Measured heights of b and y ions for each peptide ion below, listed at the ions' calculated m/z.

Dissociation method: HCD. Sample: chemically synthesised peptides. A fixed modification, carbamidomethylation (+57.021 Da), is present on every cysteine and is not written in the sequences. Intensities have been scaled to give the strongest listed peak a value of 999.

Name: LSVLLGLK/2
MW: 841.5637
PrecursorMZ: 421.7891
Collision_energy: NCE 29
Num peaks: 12
147.113 60 y1
201.123 230 b2
260.197 40 y2
300.192 70 b3
317.218 210 y3
321.731 20 y6²⁺
413.276 20 b4
430.302 260 y4
543.386 370 y5
583.381 20 b6
642.455 659 y6
729.487 999 y7

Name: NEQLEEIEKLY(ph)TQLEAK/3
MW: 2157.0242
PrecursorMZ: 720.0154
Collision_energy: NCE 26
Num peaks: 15
147.113 40 y1
218.150 100 y2
244.093 260 b2
372.151 180 b3
485.235 100 b4
587.299 40 y9²⁺
651.821 50 y10²⁺
689.383 40 y6
708.363 260 y11²⁺
772.884 250 y12²⁺
837.405 569 y13²⁺
893.947 999 y14²⁺
932.412 130 y7
957.977 450 y15²⁺
1022.498 110 y16²⁺

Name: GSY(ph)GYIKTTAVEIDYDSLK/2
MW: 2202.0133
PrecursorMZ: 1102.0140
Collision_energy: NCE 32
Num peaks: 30
147.113 290 y1
260.197 220 y2
347.229 599 y3
388.090 170 b3
445.112 460 b4
462.256 250 y4
608.175 470 b5
625.319 719 y5
675.802 130 b12²⁺
721.259 280 b6
740.346 569 y6
741.888 90 y13²⁺
789.858 110 b14²⁺
798.430 90 y14²⁺
853.430 430 y7
908.472 100 y16²⁺
950.402 260 b8
982.473 659 y8
1029.987 120 y17²⁺
1081.541 370 y9
1122.487 210 b10
1152.578 440 y10
1221.555 320 b11
1253.626 689 y11
1350.598 210 b12
1354.674 999 y12
1463.682 120 b13
1482.769 699 y13
1578.709 240 b14
1595.853 180 y14

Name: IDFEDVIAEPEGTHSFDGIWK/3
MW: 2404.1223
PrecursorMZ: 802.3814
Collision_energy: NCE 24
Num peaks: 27
147.113 30 y1
229.118 190 b2
333.192 50 y2
376.187 100 b3
503.298 70 y4
505.229 70 b4
574.280 30 y10²⁺
620.256 130 b5
687.328 629 y12²⁺
719.325 220 b6
751.849 220 y13²⁺
787.368 869 y14²⁺
832.409 80 b7
843.910 999 y15²⁺
852.425 30 y7
893.444 270 y16²⁺
903.446 30 b8
950.957 460 y17²⁺
989.484 30 y8
1015.479 240 y18²⁺
1032.488 20 b9
1089.013 280 y19²⁺
1090.532 30 y9
1146.526 190 y20²⁺
1373.648 170 y12
1502.691 10 y13
1573.728 30 y14

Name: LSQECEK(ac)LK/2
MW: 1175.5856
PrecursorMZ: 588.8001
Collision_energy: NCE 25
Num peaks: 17
147.113 240 y1
201.123 300 b2
260.197 150 y2
329.182 70 b3
360.191 70 y5²⁺
430.302 170 y3
458.225 130 b4
488.742 869 y7²⁺
532.258 649 y8²⁺
559.345 200 y4
618.255 30 b5
719.376 599 y5
848.418 999 y6
917.403 100 b7
976.477 549 y7
1030.487 80 b8
1063.509 549 y8

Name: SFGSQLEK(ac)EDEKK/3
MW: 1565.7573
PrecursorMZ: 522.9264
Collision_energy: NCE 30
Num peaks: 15
147.113 150 y1
235.108 110 b2
275.208 50 y2
292.129 20 b3
404.250 20 y3
519.277 50 y4
530.780 50 y8²⁺
594.809 90 y9²⁺
638.325 140 y10²⁺
648.320 80 y5
666.836 999 y11²⁺
740.370 80 y12²⁺
818.425 110 y6
947.468 180 y7
1060.552 130 y8

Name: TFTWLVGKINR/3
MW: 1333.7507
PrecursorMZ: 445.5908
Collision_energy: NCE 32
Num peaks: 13
175.119 367 y1
249.123 176 b2
289.162 103 y2
294.185 88 y5²⁺
400.261 132 y7²⁺
402.246 235 y3
493.301 162 y8²⁺
530.341 88 y4
543.825 176 y9²⁺
587.362 999 y5
686.431 867 y6
799.515 867 y7
985.594 118 y8